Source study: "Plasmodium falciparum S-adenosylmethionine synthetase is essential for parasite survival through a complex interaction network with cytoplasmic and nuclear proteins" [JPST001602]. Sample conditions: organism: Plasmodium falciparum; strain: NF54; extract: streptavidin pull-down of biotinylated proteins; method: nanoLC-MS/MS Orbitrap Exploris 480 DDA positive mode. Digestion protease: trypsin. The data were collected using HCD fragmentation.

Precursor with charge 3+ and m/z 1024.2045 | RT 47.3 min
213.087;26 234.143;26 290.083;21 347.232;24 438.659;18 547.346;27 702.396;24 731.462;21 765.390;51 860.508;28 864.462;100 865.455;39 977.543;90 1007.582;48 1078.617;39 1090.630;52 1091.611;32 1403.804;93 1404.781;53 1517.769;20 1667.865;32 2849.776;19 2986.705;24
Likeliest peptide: TDILHNAVILC[Carbamidomethyl]ESSNPDLAFEALSIISK - probable, 90%
Modifications: carbamidomethylation on C11
Formula: C135H220N34O45S
Calculated monoisotopic mass: 3069.5693 Da
Precursor error: +7.3 ppm
Residues the ladder does not order: T1-A7, C11-N15, P16-L18, A22-L23, S24-I25, S27-K28
Fragment ions: 864.46 -> b8+; 1403.80 -> y13+; 977.54 -> b9+; 1090.63 -> b10+; 765.39 -> b7+; 1007.58 -> y9+; 1078.62 -> y10+; 860.51 -> y8+; 547.35 -> y5+; 213.09 -> int(PD); 234.14 -> y2+; 702.40 -> y13++; 347.23 -> y3+; 731.46 -> y7+; 290.08 -> int(C[Carbamidomethyl]E)